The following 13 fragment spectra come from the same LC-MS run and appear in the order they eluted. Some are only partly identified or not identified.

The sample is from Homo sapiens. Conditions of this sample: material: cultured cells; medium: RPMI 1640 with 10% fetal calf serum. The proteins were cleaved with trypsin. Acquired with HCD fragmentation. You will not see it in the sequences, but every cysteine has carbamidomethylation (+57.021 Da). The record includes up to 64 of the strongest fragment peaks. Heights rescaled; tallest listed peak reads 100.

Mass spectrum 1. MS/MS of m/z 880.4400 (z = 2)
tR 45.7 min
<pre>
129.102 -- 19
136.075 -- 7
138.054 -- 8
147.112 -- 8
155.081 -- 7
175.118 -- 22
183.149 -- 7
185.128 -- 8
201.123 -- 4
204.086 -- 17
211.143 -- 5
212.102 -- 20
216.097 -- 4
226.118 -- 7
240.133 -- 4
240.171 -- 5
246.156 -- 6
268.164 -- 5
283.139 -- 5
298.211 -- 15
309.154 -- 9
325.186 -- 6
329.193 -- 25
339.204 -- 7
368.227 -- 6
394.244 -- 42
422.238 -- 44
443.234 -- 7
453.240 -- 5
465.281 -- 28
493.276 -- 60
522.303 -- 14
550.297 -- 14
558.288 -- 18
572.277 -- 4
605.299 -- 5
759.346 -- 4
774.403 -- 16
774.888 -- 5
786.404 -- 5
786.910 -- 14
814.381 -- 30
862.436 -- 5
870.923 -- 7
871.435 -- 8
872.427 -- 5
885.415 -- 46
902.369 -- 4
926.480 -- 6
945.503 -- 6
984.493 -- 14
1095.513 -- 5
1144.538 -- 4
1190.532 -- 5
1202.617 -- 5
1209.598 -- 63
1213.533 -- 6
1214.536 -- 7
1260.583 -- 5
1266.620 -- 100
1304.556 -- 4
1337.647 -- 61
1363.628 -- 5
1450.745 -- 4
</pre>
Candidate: PGGPIAGPQVAGANENPGR via the M+1 peak (fairly confident, 90%)
Modifications: none; Explained intensity: 76%
Annotation: 1266.620 y13, 1209.598 y12, 1337.647 y14, 493.276 b6, 885.415 y9, 422.238 b5, 394.244 a5, 814.381 y8, 465.281 a6, 329.193 y3, 175.118 y1, 212.102 b3, 774.403 y16^2, 522.303 a7, 984.493 y10, 550.297 b7, 309.154 b4, 871.435 prec-NH3^2, 185.128 internal IA, 443.234 y4, 183.149 internal PI-CO, 226.118 internal PQ, 339.204 internal GPIA, 155.081 b2, 325.186 internal PQV, 945.503 b11, 605.299 y12^2, 268.164 internal GPI, 283.139 internal GPQ, 211.143 internal PI, 1095.513 y11-NH3, 572.277 y5, 1450.745 y15

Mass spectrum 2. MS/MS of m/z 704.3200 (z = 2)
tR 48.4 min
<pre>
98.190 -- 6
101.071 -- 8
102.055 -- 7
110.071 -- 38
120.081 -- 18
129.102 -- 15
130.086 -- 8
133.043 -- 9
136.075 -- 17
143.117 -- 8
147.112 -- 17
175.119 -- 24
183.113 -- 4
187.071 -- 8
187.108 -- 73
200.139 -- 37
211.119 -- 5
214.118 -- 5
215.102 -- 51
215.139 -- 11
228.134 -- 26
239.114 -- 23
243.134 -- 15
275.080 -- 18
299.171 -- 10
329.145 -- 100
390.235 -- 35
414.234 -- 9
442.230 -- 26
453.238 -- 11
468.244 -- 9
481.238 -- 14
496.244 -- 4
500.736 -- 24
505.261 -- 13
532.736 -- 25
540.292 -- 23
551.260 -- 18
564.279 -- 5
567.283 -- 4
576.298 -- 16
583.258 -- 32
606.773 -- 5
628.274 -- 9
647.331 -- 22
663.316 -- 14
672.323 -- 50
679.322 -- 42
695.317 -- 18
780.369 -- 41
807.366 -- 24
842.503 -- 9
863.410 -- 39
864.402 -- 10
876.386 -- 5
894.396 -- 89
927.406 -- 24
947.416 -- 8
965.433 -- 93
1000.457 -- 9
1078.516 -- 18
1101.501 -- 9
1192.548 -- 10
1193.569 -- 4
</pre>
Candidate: DVNLASCAADGSVK via the M+1 peak (fairly confident, 90%)
Modifications: only the fixed ones; Explained intensity: 53%
Annotation: 329.145 b3, 965.433 y10, 894.396 y9, 187.108 a2, 215.102 b2, 200.139 internal NL-CO, 390.235 y4, 228.134 internal NL, 442.230 b4, 807.366 y8, 647.331 y7, 695.317 prec-NH3^2, 1078.516 y11, 147.112 y1, 576.298 y6, 129.102 y1-H2O, 505.261 y5, 299.171 internal NLA, 133.043 imm(C(cam)), 414.234 a4, 130.086 y1-NH3, 947.416 y10-H2O, 187.071 internal AD, 876.386 y9-H2O, 214.118 internal VN, 496.244 b5-NH3

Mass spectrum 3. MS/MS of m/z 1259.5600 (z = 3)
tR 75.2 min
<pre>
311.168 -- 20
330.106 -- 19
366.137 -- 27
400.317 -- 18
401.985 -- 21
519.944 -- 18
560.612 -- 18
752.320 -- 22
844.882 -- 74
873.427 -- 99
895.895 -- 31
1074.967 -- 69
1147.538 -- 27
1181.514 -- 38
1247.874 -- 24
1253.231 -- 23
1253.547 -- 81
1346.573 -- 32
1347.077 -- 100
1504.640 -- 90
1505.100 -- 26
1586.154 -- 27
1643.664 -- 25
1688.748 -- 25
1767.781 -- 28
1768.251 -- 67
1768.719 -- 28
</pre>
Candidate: QISYNYSDLDQSN(+0.98)VTEETPEGEEHHPVADTENK (tentative, 45%) or QISYNYSDLDQ(+0.98)SNVTEETPEGEEHHPVADTENK (doubtful, 20%) or QISYNYSDLDQSNVTEETPEGEEHHPVADTENK via the M+1 peak (doubtful, 20%)
Annotation (top candidate): 1347.077 y24^2, 873.427 y8, 1504.640 y27^2, 1253.547 prec-H2O^3, 844.882 y15^2, 1074.967 y19^2, 1768.251 y31^2, 1181.514 b10-H2O, 1586.154 y28^2, 1147.538 y10, 1688.748 y15, 752.320 b6-NH3, 311.168 b3-H2O

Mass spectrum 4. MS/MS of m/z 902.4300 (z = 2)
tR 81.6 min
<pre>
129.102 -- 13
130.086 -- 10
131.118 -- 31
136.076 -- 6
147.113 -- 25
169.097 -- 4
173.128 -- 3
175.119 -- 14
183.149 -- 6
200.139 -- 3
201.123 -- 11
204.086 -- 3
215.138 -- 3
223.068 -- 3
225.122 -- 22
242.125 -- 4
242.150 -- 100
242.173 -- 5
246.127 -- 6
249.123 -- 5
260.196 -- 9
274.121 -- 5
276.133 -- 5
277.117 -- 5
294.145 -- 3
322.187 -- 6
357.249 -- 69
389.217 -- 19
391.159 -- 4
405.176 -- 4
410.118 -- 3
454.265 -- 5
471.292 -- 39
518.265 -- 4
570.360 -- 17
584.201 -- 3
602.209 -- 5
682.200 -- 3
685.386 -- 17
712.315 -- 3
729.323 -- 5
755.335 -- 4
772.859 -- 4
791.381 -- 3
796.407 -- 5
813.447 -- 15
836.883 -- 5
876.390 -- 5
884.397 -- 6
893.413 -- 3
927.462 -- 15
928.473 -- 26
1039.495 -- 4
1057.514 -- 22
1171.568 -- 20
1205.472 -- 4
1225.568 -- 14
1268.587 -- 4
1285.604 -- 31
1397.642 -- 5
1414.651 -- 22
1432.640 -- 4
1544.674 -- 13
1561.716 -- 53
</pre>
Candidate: IQFENNEDQDVNPLK via the M+1 peak (fairly confident, 90%)
Modifications: none; Explained intensity: 75%
Annotation: 242.150 b2, 357.249 y3, 1561.716 y13, 471.292 y4, 1285.604 y11, 928.473 y8, 147.113 y1, 1057.514 y9, 1414.651 y12, 225.122 b2-NH3, 1171.568 y10, 389.217 b3, 570.360 y5, 685.386 y6, 813.447 y7, 129.102 y1-H2O, 1544.674 y13-NH3, 130.086 y1-NH3, 260.196 y2, 454.265 y4-NH3, 249.123 internal FE-CO, 276.133 internal QF, 836.883 y14-NH3^2, 277.117 internal FE, 729.323 b6-NH3, 1268.587 y11-NH3, 391.159 internal FEN, 1039.495 y9-H2O, 405.176 internal QFE, 518.265 b4, 893.413 prec-NH3^2

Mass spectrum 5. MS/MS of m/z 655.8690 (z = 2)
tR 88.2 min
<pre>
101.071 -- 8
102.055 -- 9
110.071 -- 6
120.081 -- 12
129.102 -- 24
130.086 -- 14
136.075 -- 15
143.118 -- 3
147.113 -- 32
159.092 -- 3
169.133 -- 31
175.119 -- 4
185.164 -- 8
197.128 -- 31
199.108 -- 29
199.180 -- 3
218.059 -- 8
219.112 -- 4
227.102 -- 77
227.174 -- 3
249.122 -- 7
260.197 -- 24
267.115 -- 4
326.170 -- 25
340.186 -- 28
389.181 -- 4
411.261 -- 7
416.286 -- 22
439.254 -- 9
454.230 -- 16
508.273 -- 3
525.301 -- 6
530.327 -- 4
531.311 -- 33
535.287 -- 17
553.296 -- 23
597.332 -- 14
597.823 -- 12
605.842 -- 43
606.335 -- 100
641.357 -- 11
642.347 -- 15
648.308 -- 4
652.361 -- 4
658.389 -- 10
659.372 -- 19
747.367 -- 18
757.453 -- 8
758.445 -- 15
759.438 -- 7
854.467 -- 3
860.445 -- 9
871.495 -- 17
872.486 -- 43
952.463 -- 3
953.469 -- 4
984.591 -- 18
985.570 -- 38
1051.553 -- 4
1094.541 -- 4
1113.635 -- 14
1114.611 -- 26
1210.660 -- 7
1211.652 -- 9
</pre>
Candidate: VPELNVQN(+0.98)GVLK (confident, 98%)
Modifications: deamidation on N8; Explained intensity: 75%
Annotation: 606.335 y11^2, 227.102 internal PE, 872.486 y8, 985.570 y9, 531.311 y5, 147.113 y1, 197.128 b2, 169.133 a2, 199.108 internal PE-CO, 340.186 internal PEL, 1114.611 y10, 326.170 b3, 260.197 y2, 129.102 y1-H2O, 553.296 b5, 416.286 y4, 659.372 y6, 535.287 b5-H2O, 454.230 internal PELN, 758.445 y7, 642.347 y6-NH3, 130.086 y1-NH3, 597.332 y11-H2O^2, 597.823 y11-NH3^2, 439.254 b4, 102.055 imm(E), 1211.652 y11, 101.071 imm(Q), 411.261 a4, 525.301 a5, 1051.553 b10, 953.469 b9 M+1, 652.361 b6, 952.463 b9

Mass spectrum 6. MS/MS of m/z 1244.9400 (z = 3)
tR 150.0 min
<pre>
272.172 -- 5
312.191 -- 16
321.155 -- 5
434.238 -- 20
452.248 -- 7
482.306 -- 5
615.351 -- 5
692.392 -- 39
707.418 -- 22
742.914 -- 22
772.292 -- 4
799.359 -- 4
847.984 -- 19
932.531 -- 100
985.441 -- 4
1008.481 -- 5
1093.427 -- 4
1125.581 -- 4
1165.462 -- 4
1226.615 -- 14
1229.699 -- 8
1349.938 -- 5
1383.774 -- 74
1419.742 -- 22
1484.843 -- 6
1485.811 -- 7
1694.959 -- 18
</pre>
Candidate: GSYSYVAAGSSGNDYDLMAQPITPGPSIPGAPQPIPR via the M+1 peak (fairly confident, 85%)
Modifications: none; Explained intensity: 77%
Annotation: 932.531 y9, 1383.774 y14, 692.392 y14^2, 707.418 y6, 742.914 y15^2, 847.984 y17^2, 1694.959 y17, 312.191 internal PIT, 1229.699 y12, 452.248 internal PGPSI, 482.306 y4, 615.351 y12^2, 272.172 y2, 799.359 b8

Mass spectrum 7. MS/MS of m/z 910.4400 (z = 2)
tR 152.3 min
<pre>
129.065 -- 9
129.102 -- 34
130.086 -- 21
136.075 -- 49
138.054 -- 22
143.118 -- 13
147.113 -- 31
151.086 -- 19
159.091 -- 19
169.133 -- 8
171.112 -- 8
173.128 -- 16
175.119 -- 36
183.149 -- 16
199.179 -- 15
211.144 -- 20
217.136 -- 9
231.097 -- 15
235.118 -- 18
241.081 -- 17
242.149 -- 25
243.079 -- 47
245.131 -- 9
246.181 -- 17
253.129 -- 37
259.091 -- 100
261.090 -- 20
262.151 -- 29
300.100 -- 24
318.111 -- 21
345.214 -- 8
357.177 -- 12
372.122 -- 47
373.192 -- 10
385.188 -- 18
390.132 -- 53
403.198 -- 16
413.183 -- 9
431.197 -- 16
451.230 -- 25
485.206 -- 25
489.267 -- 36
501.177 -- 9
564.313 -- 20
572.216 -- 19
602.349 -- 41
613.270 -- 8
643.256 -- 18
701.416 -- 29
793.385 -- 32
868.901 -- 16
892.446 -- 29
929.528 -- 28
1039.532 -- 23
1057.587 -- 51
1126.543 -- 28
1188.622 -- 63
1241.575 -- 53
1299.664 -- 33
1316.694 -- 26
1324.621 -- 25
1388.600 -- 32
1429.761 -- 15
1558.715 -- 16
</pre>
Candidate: EEMLQMQDIVLNEVK via the M+1 peak (fairly confident, 90%)
Modifications: none; Explained intensity: 51%
Annotation: 259.091 b2, 1188.622 y10, 390.132 b3, 1057.587 y9, 372.122 b3-H2O, 243.079 internal EM-H2O, 602.349 y5, 489.267 y4, 129.102 y1-H2O, 1299.664 y11-NH3, 147.113 y1, 701.416 y6, 929.528 y8, 1316.694 y11, 485.206 b4-H2O, 242.149 internal LQ, 130.086 y1-NH3, 261.090 internal EM, 241.081 b2-H2O, 246.181 y2, 1429.761 y12, 231.097 a2, 357.177 internal QDI, 373.192 internal MLQ, 217.136 internal ML-CO, 245.131 internal ML, 613.270 b5-H2O

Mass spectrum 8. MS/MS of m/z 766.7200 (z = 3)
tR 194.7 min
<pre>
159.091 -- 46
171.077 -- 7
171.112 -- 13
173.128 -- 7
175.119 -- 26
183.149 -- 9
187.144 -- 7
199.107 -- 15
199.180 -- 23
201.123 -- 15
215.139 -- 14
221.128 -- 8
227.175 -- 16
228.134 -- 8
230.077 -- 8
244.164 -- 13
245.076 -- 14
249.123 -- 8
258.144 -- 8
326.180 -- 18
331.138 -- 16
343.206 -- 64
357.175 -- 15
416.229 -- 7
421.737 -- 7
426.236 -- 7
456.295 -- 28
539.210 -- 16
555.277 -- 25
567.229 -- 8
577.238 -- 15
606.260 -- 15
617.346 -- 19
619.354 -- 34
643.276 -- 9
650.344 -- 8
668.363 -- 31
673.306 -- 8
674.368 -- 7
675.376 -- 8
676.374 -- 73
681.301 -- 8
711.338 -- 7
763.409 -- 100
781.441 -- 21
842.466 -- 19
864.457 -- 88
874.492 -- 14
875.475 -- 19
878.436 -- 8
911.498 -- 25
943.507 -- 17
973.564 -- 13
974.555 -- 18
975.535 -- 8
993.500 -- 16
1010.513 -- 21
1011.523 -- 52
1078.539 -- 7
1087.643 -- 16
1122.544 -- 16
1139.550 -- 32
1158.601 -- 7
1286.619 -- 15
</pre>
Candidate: PTINELLNDEFFTSGYIPAR via the M+1 peak (fairly confident, 90%)
Modifications: none; Explained intensity: 68%
Annotation: 763.409 y7, 864.457 y8, 676.374 y6, 343.206 y3, 1011.523 y9, 619.354 y5, 1139.550 b10, 668.363 b6, 456.295 y4, 175.119 y1, 555.277 b5, 199.180 internal LL-CO, 1010.513 b9, 781.441 b7, 326.180 y3-NH3, 227.175 internal LL, 993.500 y17^2, 1122.544 b10-NH3, 539.210 internal DEFF, 1286.619 b11, 199.107 b2, 357.175 internal INE, 245.076 internal DE, 215.139 internal TI, 171.112 a2, 230.077 internal ND, 221.128 internal FT-CO, 650.344 b6-H2O, 228.134 internal IN, 249.123 internal FT, 426.236 b4, 1158.601 y10, 187.144 internal TI-CO

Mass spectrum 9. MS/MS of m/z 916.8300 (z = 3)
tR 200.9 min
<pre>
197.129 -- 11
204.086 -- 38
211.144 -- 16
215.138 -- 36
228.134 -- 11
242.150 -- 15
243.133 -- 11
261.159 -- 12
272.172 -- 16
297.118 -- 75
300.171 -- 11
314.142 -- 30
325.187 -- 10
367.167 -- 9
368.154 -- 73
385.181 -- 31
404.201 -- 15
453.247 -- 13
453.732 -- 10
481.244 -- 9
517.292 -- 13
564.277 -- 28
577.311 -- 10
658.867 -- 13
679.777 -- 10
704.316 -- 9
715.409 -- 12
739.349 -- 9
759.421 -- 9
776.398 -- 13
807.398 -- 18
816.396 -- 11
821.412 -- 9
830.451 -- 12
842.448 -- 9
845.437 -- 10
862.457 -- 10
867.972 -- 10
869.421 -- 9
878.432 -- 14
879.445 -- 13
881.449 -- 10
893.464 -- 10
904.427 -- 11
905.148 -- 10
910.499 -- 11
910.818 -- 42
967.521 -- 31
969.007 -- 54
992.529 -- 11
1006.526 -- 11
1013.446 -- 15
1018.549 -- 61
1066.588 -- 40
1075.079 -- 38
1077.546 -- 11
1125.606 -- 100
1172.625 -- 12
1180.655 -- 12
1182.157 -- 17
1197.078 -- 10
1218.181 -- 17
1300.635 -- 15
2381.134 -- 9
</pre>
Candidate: QGQAITLVTQYDIHLVHAIEEQIK via the M+1 peak (fairly confident, 90%)
Modifications: none; Explained intensity: 63%
Annotation: 1125.606 y19^2, 297.118 b3-NH3, 368.154 b4-NH3, 1018.549 y17^2, 969.007 y16^2, 910.818 prec-NH3^3, 1066.588 y9, 1075.079 y18^2, 215.138 internal IT, 385.181 b4, 967.521 y8, 314.142 b3, 1182.157 y20^2, 242.150 internal QI, 1300.635 b12-H2O, 776.398 b14-NH3^2, 517.292 y4, 658.867 y11^2, 830.451 y7, 715.409 y12^2, 243.133 internal IE, 910.499 prec-H2O^3, 197.129 internal IT-H2O, 845.437 y14-H2O^2, 481.244 b5-NH3, 367.167 b4-H2O, 759.421 y6

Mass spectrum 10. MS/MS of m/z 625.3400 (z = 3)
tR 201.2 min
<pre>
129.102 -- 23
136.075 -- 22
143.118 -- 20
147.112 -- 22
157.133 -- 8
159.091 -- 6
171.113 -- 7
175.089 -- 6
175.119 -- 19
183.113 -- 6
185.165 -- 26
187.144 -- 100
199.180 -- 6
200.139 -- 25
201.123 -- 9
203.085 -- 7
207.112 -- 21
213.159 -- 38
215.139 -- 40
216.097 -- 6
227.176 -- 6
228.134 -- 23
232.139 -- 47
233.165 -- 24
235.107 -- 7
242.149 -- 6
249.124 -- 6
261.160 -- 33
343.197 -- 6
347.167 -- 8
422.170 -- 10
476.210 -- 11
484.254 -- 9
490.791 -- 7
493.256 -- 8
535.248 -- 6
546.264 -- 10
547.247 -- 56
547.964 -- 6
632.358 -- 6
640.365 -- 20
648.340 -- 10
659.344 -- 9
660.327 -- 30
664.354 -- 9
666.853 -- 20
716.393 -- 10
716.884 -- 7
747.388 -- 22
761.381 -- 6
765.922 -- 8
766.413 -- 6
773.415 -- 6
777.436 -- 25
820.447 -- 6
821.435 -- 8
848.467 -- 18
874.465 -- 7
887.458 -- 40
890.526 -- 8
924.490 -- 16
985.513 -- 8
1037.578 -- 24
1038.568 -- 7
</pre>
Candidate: TLQVVSFLHTVLLCDK via the M+1 peak (tentative, 50%) or TLQ(+0.98)VVSFLHTVLLCDK (tentative, 40%)
Either deamidation, or the instrument picked a heavier isotope.
Annotation (top candidate): 187.144 a2, 215.139 b2, 129.102 y1-H2O, 147.112 y1, 666.853 y11^2, 648.340 y5, 422.170 y3, 716.393 y12^2, 484.254 y8-H2O^2, 821.435 y14-NH3^2, 765.922 y13^2, 985.513 y8, 493.256 y8^2, 343.197 b3, 535.248 y4

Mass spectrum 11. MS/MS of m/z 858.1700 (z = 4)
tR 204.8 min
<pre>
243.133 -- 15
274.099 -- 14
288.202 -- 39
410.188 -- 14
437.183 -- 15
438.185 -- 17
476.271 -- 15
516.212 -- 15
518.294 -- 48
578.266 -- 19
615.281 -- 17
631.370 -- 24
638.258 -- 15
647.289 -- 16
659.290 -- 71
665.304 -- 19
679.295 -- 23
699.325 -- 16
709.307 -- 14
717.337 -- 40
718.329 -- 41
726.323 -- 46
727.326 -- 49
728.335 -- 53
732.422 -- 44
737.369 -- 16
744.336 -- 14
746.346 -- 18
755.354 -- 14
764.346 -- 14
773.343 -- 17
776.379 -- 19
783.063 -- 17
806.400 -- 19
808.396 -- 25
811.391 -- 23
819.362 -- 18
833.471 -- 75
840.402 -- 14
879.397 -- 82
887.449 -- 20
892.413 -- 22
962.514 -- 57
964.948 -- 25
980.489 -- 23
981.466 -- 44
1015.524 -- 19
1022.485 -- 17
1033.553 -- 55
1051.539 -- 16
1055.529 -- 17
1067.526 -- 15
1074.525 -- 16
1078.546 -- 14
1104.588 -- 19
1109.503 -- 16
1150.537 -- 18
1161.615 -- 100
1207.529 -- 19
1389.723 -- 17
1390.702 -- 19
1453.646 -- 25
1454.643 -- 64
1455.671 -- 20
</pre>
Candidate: YWSQQ(+0.98)IEESTTVVTTQSAEVGAAETTLTELR (tentative, 45%) or YWSQ(+0.98)QIEESTTVVTTQSAEVGAAETTLTELR (doubtful, 35%) or YWSQQIEESTTVVTTQSAEVGAAETTLTELR via the M+1 peak (doubtful, 5%)
Annotation (top candidate): 1161.615 y11, 833.471 y7, 962.514 y8, 1033.553 y9, 518.294 y4, 732.422 y6, 288.202 y2, 1453.646 b12, 631.370 y5, 980.489 y19-NH3^2, 1015.524 y9-H2O, 1104.588 y10, 1389.723 y13, 437.183 b3

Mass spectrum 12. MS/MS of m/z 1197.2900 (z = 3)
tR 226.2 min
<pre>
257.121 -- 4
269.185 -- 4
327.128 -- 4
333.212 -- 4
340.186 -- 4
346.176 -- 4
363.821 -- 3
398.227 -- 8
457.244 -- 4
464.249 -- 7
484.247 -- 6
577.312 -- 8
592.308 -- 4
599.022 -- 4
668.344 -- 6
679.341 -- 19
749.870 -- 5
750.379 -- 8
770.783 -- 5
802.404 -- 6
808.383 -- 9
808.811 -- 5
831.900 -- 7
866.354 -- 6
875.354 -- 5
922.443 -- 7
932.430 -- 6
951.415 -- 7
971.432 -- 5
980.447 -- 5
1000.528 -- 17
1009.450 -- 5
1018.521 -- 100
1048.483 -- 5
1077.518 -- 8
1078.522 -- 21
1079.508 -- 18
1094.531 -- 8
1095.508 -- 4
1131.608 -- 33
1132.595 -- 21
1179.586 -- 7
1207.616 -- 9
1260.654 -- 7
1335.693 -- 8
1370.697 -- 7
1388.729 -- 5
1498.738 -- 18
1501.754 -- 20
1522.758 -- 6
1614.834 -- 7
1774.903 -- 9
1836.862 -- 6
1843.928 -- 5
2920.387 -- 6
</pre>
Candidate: GEGILITSHGELQYYLSLLNQQLPIESQMVSK via the M+1 peak (fairly confident, 90%)
Modifications: none; Explained intensity: 58%
Annotation: 1018.521 y9, 1131.608 y10, 1501.754 y13, 679.341 y6, 1498.738 b14, 1000.528 y9-H2O, 1774.903 b16, 1207.616 b12, 808.383 y7, 1335.693 b13, 1094.531 b11, 1614.834 y14, 922.443 b17-H2O^2, 464.249 y4, 1370.697 y12-NH3, 668.344 b13^2, 484.247 internal LNQQ, 749.870 b14^2, 1843.928 b17-H2O, 340.186 internal PIE, 592.308 y5, 257.121 internal QQ, 333.212 y3

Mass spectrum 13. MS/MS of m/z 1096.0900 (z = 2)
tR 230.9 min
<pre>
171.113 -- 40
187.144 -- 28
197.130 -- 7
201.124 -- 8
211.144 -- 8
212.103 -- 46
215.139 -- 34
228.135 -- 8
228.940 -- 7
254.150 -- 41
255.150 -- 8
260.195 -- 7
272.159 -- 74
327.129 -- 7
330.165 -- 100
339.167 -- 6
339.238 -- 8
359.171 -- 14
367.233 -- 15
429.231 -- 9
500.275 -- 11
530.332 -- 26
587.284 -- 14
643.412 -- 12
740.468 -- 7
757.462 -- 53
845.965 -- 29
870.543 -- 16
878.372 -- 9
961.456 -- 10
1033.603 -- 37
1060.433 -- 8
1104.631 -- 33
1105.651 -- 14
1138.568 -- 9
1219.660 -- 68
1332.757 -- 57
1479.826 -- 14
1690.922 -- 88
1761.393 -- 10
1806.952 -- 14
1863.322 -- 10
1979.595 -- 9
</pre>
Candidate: AVTLDPNFLDAYINLGNVLK via the M+1 peak (fairly confident, 90%)
Modifications: none; Explained intensity: 86%
Annotation: 330.165 internal TLD, 1690.922 y15, 272.159 b3, 1219.660 y11, 1332.757 y12, 757.462 y7, 212.103 internal PN, 254.150 b3-H2O, 171.113 b2, 1033.603 y9, 215.139 internal TL, 1104.631 y10, 845.965 y15^2, 187.144 internal TL-CO, 530.332 y5, 870.543 y8, 367.233 b4-H2O, 1479.826 y13, 587.284 internal PNFLD, 359.171 internal PNF, 643.412 y6, 500.275 b5, 201.124 internal VT, 228.135 internal IN, 327.129 internal DPN, 197.130 internal TL-H2O, 260.195 y2